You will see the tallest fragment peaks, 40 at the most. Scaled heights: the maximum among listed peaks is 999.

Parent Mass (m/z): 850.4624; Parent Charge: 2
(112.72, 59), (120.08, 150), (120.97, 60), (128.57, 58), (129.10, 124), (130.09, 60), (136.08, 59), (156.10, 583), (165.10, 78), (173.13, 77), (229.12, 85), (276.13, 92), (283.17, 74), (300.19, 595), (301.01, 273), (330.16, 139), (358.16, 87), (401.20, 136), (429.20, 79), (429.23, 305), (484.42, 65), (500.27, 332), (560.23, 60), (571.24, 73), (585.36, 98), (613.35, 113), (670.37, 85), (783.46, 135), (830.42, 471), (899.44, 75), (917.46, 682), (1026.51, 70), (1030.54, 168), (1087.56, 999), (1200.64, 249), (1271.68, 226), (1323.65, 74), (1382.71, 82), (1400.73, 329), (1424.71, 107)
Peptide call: VK(lac)EALGLSPTDEQLK, 90%
Modified residues: lactylation on K2; Elemental formula: C74H126N18O27; Share of listed intensity explained: 72%; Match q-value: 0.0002; Protein: Citrate synthase (LOC113204726, A0A6J1S3K9); Position in protein: 317-331; Neutral mass: 1698.910 Da; Order taken from the database: V1-K2, P9-K15
Annotated peaks:
mz,ion
830.42,y7+
917.46,y8+
1030.54,y9+
1087.56,y10+
1200.64,y11+
1271.68,y12+
1400.73,y13+
300.19,b2+
429.23,b3+
500.27,b4+
613.35,b5+
670.37,b6+
783.46,b7+
129.10,y1-H2O+
130.09,y1-NH3+
899.44,y8-H2O+
1382.71,y13-H2O+
283.17,b2-NH3+
585.36,a5+
330.16,K(lac)E internal
401.20,K(lac)EA internal
571.24,PTDEQ internal

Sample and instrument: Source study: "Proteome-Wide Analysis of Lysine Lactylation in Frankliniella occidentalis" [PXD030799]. The material is from Frankliniella sp. BIOUG14947-G11. Whole thrips ground in liquid nitrogen, urea lysis, TCA precipitation, trypsin digestion, anti-L-lactyllysine antibody immunoaffinity enrichment; nanoLC reversed-phase C18, 60 min gradient, Orbitrap data-dependent MS/MS (HCD). Recorded for this sample: material: whole insect; extract: anti-lactyllysine immunoaffinity enrichment. The protein sample was treated with trypsin for digestion. Spectra were acquired by HCD fragmentation; the instrument was Q Exactive HF.